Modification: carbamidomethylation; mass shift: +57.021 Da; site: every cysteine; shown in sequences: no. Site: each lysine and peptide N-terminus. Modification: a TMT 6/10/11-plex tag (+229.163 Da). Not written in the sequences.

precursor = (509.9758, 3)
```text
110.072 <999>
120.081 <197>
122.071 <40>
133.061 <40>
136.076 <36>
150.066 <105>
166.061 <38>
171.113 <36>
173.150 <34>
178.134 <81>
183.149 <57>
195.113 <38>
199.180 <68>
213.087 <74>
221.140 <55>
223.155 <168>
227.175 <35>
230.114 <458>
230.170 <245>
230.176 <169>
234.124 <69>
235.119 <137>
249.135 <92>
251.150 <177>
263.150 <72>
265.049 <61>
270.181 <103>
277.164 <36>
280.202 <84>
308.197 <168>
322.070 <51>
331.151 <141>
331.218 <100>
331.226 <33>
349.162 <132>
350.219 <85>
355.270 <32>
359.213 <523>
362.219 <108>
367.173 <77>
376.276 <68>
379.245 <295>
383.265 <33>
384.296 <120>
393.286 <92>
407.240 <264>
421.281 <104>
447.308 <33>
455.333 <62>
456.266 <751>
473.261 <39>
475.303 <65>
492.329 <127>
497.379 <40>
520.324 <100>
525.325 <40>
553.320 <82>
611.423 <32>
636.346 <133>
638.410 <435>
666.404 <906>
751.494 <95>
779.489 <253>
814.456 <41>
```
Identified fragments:
133.061,y1+
230.114,y2+
367.173,y3+
636.346,y6+
359.213,b1+
456.266,b2+
553.320,b3+
666.404,b4+
779.489,b5+
213.087,y2-NH3+
349.162,y3-H2O+
331.218,a1+
525.325,a3+
638.410,a4+
751.494,a5+
171.113,int(LG)
195.113,int(PP)
199.180,int(LL-CO)
223.155,int(LH-CO)
227.175,int(LL)
235.119,int(HP)
251.150,int(LH)
270.181,int(LGV)
308.197,int(PPL)
350.219,int(VLH)
383.265,int(LLGV)
407.240,int(GVLH)
421.281,int(PPLL)
110.072,H immonium
230.170,tag ion
Ranked matches:
1. EPPLLLGVLHPN (confidence 0.99)
PTMs: only the fixed ones
Elemental formula: C69[13C]4H119N16[15N]O18
From protein: Adipocyte plasma membrane-associated protein (APMAP, Q9HDC9)
Residues: 74-85
Measured neutral mass: 1526.906 Da
Peptide ends: one end was not made by the enzyme
Order not fixed by the main ion series: G7-L9

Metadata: Sample organism: Homo sapiens. Sample details: run type: fraction series; material: cells; fraction: 5. The digest was prepared with trypsin. The mass spectrometer used was Q Exactive HF, with HCD as the fragmentation method.